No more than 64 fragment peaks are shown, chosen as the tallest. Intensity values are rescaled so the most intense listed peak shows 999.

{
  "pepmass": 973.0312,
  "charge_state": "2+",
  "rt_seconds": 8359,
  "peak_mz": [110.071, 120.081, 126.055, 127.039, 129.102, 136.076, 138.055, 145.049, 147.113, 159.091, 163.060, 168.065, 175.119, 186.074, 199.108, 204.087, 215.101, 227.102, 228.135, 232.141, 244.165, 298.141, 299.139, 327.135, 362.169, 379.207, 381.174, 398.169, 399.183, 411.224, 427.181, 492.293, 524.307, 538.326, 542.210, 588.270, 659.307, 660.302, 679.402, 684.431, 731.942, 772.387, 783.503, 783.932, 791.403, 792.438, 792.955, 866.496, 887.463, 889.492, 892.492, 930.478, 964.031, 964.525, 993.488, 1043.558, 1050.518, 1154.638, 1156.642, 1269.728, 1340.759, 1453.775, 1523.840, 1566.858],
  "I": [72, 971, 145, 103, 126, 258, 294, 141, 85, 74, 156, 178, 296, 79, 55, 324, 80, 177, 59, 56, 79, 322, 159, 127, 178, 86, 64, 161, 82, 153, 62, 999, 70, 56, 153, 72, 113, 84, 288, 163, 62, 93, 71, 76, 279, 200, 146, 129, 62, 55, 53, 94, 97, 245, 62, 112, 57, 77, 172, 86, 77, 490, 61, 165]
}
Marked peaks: 175.119 [y1 +R], 232.141 [y2 +G], 379.207 [y3 +F], 492.293 [y4 +I], 791.403 [y7 +PSD], 679.402 [y12^2], 792.438 [y14^2 +PE], 215.101 [b2 +[Formyl]-SV], 362.169 [b3 +F], 588.270 [b5 +PE], 659.307 [b6 +A], 772.387 [b7 +I], 1154.638 [b10 +IIR], 1453.775 [b13 +PSD], 1566.858 [b14 +I], 783.932 [b14^2], 930.478 [y8-NH3], 1043.558 [y9-NH3], 1156.642 [y10-NH3], 1269.728 [y11-NH3], 1340.759 [y12-NH3], 964.031 [precursor-H2O^2], 964.525 [precursor-NH3^2], 199.108 [internal-PE-CO], 227.102 [internal-PE], 298.141 [internal-PEA], 411.224 [internal-PEAI], 524.307 [internal-PEAII], 120.081 [imm. F]
Suggested sequence: [Formyl]-SVFPEAIIIRPSDIFGR (75%); else S[Formyl]VFPEAIIIRPSDIFGR (10%)
These differ only in where the modification sits.

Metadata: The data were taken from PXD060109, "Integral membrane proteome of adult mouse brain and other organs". This sample is of Mus musculus origin. Recorded for this sample: genotype: wild type; material: kidney; extract: integral membrane fraction (carbonate-extracted); time: adult. The digesting enzyme was trypsin.